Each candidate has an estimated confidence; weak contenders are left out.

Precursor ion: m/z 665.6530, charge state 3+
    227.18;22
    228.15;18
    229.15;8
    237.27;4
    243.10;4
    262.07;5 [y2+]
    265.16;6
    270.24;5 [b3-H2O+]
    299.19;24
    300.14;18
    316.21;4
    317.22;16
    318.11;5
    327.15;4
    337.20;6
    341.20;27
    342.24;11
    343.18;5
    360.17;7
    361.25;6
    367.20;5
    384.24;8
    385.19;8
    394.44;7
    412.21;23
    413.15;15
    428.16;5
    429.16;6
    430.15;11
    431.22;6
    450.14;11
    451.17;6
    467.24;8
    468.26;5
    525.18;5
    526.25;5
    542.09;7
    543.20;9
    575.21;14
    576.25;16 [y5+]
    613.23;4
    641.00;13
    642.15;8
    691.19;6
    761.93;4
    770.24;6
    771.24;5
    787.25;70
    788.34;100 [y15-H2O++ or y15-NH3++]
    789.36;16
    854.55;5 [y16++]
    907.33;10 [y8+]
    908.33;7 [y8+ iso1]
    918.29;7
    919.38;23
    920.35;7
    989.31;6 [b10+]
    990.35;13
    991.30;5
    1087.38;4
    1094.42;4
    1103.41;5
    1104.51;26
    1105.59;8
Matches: {"SSIDALEGESVSEDSKVDK": 0.90}
Mods: none
Chemical formula: C81H135N21O37
Intensity explained: 21%
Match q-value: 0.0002
Neutral mass: 1993.937 Da

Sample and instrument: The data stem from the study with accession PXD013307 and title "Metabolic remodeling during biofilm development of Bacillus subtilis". Taxon: Bacillus subtilis subsp. subtilis NCIB 3610 = ATCC 6051 = DSM 10. Protease: trypsin. Fragmented using HCD. Low-resolution MS/MS; allow 0.5 m/z on fragment masses.